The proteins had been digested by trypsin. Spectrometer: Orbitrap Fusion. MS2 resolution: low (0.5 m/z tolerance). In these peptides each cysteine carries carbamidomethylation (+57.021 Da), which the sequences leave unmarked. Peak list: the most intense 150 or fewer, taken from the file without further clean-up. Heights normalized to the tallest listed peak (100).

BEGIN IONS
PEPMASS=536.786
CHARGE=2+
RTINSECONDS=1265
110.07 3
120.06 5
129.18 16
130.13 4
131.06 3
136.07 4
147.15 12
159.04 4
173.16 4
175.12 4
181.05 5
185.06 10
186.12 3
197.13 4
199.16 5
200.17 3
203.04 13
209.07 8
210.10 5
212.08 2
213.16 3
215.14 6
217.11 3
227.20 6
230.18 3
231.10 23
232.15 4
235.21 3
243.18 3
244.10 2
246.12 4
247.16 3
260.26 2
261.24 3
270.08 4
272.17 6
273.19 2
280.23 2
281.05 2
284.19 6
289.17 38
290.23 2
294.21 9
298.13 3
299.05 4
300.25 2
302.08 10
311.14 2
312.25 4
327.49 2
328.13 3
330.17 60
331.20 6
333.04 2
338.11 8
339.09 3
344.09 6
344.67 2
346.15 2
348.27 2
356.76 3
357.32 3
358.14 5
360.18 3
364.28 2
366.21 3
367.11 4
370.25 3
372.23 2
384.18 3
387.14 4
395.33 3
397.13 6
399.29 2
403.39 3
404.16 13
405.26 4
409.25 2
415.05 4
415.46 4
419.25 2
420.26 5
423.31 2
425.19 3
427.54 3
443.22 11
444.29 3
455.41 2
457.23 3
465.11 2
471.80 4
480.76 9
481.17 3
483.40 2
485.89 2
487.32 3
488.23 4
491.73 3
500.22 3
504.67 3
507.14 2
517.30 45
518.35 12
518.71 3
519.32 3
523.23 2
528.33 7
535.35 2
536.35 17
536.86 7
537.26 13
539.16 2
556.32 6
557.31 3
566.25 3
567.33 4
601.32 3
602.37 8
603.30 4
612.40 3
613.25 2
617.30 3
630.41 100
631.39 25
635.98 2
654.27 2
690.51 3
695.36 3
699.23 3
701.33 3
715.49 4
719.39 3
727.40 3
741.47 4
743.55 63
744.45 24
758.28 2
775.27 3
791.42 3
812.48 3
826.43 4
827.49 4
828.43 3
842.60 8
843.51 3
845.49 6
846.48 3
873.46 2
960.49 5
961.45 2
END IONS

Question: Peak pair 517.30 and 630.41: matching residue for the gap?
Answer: Gap 113.11: leucine or isoleucine (L/I), residue mass 113.08.

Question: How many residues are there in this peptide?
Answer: Peptide length = 9 residues.

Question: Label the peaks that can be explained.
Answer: 175.12 [y1], 289.17 [y2], 404.16 [y3], 517.30 [y4], 630.41 [y5], 743.55 [y6], 231.10 [b2], 330.17 [b3], 443.22 [b4], 556.32 [b5], 612.40 [y5-H2O], 425.19 [b4-H2O], 203.04 [a2], 302.08 [a3], 405.26 [y3+i], 444.29 [b4+i], 518.35 [y4+i], 631.39 [y5+i], 744.45 [y6+i]

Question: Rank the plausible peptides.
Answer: DDVILIDNR
Est. probability: 99%

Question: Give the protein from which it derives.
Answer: Rhodanese domain protein (Nmar_0680, A9A487), residues 151 to 159.